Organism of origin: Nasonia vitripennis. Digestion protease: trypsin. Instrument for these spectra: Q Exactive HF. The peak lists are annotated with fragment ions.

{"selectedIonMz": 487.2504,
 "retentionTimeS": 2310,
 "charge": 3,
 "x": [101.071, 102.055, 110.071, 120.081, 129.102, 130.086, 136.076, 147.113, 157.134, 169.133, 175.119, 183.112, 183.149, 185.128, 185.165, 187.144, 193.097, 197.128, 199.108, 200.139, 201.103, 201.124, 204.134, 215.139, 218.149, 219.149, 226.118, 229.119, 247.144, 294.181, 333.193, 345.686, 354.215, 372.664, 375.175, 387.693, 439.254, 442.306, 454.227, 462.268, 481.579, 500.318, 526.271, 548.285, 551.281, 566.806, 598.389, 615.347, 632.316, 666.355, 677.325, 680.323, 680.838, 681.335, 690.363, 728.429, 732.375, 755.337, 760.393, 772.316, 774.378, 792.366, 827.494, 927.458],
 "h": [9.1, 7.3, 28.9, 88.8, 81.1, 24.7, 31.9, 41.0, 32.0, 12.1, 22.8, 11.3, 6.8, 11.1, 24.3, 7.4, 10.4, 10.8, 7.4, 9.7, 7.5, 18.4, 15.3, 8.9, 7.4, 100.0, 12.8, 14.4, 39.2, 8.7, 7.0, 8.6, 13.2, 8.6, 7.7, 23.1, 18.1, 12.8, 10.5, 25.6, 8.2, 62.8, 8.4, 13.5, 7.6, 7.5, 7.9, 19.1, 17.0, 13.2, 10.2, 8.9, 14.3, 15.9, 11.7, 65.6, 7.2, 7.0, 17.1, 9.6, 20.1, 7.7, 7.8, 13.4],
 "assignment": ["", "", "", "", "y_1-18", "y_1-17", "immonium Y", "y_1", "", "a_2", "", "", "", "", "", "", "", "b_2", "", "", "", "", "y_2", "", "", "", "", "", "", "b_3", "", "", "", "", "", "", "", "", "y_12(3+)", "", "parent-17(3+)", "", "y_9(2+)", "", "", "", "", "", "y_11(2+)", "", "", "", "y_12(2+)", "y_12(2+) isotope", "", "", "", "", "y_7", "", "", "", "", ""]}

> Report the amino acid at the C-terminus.
That is lysine (K).

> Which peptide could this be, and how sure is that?
VPPDYKDLDNVGK
Confidence in the match: very strong, 99%
Likely co-fragmented peptide: KVTIVGSPESQWK, charge 3, m/z 486.94; its peaks: y_2 = 333.193, y_4 = 548.285, b_6 = 598.389, y_5 = 677.325, y_6 = 774.378